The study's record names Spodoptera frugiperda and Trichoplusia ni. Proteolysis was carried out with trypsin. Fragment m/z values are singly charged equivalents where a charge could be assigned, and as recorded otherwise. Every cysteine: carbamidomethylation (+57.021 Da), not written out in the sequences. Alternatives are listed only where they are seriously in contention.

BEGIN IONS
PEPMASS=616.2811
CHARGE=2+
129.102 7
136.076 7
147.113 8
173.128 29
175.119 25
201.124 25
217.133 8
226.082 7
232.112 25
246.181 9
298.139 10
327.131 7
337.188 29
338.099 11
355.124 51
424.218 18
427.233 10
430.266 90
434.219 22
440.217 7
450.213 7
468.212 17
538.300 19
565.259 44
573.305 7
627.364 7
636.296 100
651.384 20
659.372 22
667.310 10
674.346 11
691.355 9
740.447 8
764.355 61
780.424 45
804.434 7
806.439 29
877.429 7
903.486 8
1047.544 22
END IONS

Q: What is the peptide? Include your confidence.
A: [Gln->pyro-Glu]-QNELQAMMQR - 99%

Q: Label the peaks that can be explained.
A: 175.119 y1 | 434.219 y3 | 565.259 y4 | 636.296 y5 | 764.355 y6 | 226.082 b2 | 355.124 b3 | 468.212 b4 | 667.310 b6 | 338.099 b3-NH3 | 327.131 a3 | 440.217 a4